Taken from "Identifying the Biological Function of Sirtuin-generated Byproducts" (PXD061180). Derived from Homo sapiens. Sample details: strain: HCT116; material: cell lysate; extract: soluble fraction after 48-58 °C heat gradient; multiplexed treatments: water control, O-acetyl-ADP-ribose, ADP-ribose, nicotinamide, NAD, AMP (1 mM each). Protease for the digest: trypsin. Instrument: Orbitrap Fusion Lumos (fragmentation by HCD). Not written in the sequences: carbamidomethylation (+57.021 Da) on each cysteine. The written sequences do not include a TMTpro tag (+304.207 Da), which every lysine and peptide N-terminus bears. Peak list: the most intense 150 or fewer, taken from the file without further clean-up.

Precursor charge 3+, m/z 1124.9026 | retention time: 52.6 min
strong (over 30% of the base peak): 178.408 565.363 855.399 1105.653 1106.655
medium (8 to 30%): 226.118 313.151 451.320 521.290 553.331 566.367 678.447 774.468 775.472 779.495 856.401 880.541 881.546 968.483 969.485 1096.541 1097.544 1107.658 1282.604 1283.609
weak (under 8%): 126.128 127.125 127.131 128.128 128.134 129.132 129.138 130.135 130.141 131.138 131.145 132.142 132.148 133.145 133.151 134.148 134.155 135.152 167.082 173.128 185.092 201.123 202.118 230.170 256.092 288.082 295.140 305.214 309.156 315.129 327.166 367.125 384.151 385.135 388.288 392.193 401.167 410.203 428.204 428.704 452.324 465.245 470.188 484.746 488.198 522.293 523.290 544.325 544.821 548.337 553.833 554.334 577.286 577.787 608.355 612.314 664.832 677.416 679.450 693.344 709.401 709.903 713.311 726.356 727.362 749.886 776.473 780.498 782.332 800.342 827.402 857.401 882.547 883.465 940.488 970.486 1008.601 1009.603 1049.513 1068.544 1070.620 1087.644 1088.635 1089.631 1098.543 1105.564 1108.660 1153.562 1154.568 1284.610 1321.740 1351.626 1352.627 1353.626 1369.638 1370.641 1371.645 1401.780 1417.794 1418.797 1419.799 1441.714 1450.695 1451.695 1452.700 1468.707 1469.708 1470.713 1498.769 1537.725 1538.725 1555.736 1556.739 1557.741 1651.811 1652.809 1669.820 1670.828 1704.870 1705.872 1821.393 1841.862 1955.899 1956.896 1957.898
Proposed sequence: CFNEIQGESVSLGDDPSQPQTTINK, probability 99%
Mods: only the fixed ones
Formula: C131[13C]14H232N34[15N]4O51S
Calculated mass: 3371.6800 Da
Explained intensity: 77%
Backbone bonds with an ion: 20 of 24
Protein match: Histone acetyltransferase p300 (EP300, Q09472)
Taxon: Homo sapiens
Measured neutral mass: 3371.686 Da
Order taken from the database: G13-D15, P16-Q18
Peaks accounted for: 126.13: reporter, 127.13: reporter, 127.13: reporter, 128.13: reporter, 128.13: reporter, 129.13: reporter, 129.14: reporter, 130.14: reporter, 130.14: reporter, 131.14: reporter, 131.15: reporter, 132.14: reporter, 132.15: reporter, 133.15: reporter, 133.15: reporter, 134.15: reporter, 134.16: reporter, 135.15: reporter, 167.08: int(PS-H2O), 173.13: int(SL-CO), 185.09: int(PS), 201.12: int(SL), 226.12: int(QP), 288.08: int(GDD), 295.14: int(PSQ-H2O), 305.21: cleaved tag, 309.16: int(PQT-H2O), 313.15: int(PSQ), 315.13: int(QGE), 327.17: int(PQT), 385.14: int(GDDP), 401.17: int(LGDD), 410.20: int(PSQP), 451.32: y1, 452.32: y1 isotope, 465.25: b1, 544.33: y7-H2O++, 548.34: y2-NH3, 553.33: y7++, 553.83: y7++ isotope, 554.33: y7++ 2nd isotope, 565.36: y2, 566.37: y2 isotope, 608.36: y8-H2O++, 612.31: b2, 678.45: y3, 679.45: y3 isotope, 709.40: y10++, 709.90: y10++ isotope, 726.36: b3, 727.36: b3 isotope, 779.50: y4, 780.50: y4 isotope, 827.40: a4, 855.40: b4, 856.40: b4 isotope, 857.40: b4 2nd isotope, 880.54: y5, 881.55: y5 isotope, 882.55: y5 2nd isotope, 940.49: a5, 968.48: b5, 969.49: b5 isotope, 970.49: b5 2nd isotope, 1008.60: y6, 1009.60: y6 isotope, 1068.54: a6, 1087.64: y7-H2O, 1088.64: y7-NH3, 1089.63: y7-NH3 isotope, 1096.54: b6, 1097.54: b6 isotope, 1098.54: b6 2nd isotope, 1105.65: y7, 1106.66: y7 isotope, 1107.66: y7 2nd isotope, 1108.66: y7 3rd isotope, 1153.56: b7, 1154.57: b7 isotope, 1282.60: b8, 1283.61: b8 isotope, 1284.61: b8 2nd isotope, 1351.63: b9-H2O, 1352.63: b9-H2O isotope, 1353.63: b9-H2O 2nd isotope, 1369.64: b9, 1370.64: b9 isotope, 1371.65: b9 2nd isotope, 1417.79: y10, 1418.80: y10 isotope, 1419.80: y10 2nd isotope, 1450.70: b10-H2O, 1451.70: b10-H2O isotope, 1452.70: b10-H2O 2nd isotope, 1468.71: b10, 1469.71: b10 isotope, 1470.71: b10 2nd isotope, 1537.73: b11-H2O, 1538.73: b11-NH3, 1555.74: b11, 1556.74: b11 isotope, 1557.74: b11 2nd isotope, 1704.87: y13, 1705.87: y13 isotope, 1955.90: b15, 1956.90: b15 isotope, 1957.90: b15 2nd isotope